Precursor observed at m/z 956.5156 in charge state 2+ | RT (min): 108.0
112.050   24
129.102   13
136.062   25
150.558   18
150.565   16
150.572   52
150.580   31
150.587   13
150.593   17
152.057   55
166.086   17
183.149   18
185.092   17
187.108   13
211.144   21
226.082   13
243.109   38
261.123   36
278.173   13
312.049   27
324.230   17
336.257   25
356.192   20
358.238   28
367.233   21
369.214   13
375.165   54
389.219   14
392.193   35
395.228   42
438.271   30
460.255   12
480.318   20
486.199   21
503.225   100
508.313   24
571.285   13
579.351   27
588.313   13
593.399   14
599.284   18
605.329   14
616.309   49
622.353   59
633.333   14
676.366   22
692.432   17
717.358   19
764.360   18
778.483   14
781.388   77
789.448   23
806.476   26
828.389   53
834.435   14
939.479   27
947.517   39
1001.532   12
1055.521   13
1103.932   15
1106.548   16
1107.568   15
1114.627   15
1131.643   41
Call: ALPSPILNPDIPYNQLF - 0.90
Modified residues: none | Elemental formula: C91H138N20O25 | Monoisotopic mass: 1911.0142 Da | Precursor error: +1.3 ppm | Bond coverage: 6 of 16 | Protein's organism: Homo sapiens | Observed mass: 1911.017 Da | Order not shown by the fragments: A1-S4, P5-I6, P9-I11, P12-L16
Annotated peaks:
- y1, 166.086
- int(PIL), 324.230
- int(NQL), 356.192
- b4, 369.214
- int(PYN), 375.165
- y3-H2O, 389.219
- int(LPSP), 395.228
- int(PILN), 438.271
- int(PYNQ), 503.225
- int(PSPIL), 508.313
- b6, 579.351
- int(PYNQL), 616.309
- int(PSPILN), 622.353
- b7, 692.432
- y6-NH3, 764.360
- a8, 778.483
- y6, 781.388
- b8-NH3, 789.448
- b8, 806.476
- precursor-H2O 2+, 947.517
- b10-NH3, 1001.532
- y9, 1106.548
- b11-NH3, 1114.627
- b11, 1131.643

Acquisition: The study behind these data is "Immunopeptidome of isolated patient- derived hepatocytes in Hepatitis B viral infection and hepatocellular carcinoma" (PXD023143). Sample organism: Homo sapiens. The sample: extract: HLA-I bound peptides (immunoprecipitation). No enzymatic digestion preceded the measurement of these peptides. Acquisition: HCD on Orbitrap Fusion Lumos.